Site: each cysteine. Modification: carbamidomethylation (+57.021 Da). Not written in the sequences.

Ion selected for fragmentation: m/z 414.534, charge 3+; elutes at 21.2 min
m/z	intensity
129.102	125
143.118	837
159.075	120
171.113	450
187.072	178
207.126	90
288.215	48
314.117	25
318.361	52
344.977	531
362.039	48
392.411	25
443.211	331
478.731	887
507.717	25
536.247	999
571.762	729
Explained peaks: 443.211 [y8²⁺]; 478.731 [y9²⁺ +A]; 536.247 [y10²⁺ +D]; 571.762 [y11²⁺ +A]; 171.113 [b2 +VA]; 129.102 [y1-H2O]; 143.118 [a2]; 159.075 [AD-CO internal]; 187.072 [AD internal]
Interpretation: VADAGSGHDREK
Conf.: high
Bond coverage: 4 of 11; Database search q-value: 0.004; Protein's organism: Pseudomonas putida; Observed mass: 1240.580 Da; Residues whose order the peaks leave open: G5-K12

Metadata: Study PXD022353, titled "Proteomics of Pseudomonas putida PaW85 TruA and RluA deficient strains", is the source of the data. The sample was obtained from Pseudomonas putida KT2440. The sample: strain: PaW85 (KT2440 isogenic); material: whole cells; genotype: wild type; medium: M9 glucose + casamino acids; time: mid-log phase. The proteins underwent trypsin digestion. The mass spectrometer was LTQ Orbitrap XL.